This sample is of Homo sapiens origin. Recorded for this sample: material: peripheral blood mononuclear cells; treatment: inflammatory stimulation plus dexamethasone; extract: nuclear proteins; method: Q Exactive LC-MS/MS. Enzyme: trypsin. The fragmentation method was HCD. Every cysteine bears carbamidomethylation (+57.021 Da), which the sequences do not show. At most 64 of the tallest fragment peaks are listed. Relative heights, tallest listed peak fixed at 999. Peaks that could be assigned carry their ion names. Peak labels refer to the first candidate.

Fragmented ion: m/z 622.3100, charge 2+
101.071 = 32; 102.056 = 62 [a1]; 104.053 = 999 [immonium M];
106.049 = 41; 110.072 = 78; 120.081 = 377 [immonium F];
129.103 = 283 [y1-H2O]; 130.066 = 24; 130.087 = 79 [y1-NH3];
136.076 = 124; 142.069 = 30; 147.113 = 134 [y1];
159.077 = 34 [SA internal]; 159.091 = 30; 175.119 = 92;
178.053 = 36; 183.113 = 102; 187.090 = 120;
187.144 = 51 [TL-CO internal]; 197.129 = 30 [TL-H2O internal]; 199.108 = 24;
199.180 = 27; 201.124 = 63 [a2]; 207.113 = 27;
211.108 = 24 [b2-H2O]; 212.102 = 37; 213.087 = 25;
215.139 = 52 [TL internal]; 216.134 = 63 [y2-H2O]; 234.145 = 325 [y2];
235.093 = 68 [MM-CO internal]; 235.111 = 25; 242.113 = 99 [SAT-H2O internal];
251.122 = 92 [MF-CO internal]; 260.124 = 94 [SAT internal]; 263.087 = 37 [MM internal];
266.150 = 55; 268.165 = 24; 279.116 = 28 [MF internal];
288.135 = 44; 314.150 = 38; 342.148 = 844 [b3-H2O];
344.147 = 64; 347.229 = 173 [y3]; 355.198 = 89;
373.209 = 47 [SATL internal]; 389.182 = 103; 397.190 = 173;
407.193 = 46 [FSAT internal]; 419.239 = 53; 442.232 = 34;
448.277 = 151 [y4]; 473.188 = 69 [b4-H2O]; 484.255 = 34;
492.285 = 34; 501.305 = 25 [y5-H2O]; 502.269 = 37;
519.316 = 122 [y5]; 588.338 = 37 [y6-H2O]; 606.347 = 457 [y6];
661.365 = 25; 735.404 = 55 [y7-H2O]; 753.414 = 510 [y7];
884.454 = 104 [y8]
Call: Q[Deamidated]VMMFSATLSK
Estimated confidence: very strong
PTMs: deamidation on Q1 | Elemental formula: C54H90N12O17S2 | Intensity explained: 77% | Bond coverage: 8 of 10 | Protein: Spliceosome RNA helicase DDX39B (DDX39B, Q13838) | Protein positions: 223-233